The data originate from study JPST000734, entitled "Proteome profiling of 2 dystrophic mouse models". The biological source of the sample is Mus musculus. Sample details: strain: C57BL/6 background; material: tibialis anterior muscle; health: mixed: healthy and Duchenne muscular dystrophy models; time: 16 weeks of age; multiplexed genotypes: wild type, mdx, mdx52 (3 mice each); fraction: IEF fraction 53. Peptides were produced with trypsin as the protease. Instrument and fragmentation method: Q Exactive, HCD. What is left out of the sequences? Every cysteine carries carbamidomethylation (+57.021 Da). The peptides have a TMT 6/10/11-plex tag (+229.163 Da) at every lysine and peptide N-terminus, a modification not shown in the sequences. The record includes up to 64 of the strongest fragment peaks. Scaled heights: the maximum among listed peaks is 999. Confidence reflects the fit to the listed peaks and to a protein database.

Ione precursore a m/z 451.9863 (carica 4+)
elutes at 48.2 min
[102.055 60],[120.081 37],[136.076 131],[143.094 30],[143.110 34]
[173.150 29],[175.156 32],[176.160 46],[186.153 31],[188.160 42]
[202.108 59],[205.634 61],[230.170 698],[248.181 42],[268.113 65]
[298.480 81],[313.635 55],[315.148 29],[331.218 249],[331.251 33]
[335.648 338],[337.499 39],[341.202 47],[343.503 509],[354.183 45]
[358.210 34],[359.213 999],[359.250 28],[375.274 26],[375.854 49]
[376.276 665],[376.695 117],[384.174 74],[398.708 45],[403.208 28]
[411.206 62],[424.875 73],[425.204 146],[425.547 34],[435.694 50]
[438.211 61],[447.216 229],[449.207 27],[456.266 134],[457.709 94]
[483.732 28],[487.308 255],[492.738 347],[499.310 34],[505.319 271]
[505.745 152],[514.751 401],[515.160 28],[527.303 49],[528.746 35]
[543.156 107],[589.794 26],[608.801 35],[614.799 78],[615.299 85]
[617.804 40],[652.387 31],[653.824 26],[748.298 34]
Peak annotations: no ion series assigned
Top candidate: none found
Neutral mass: 1803.916 Da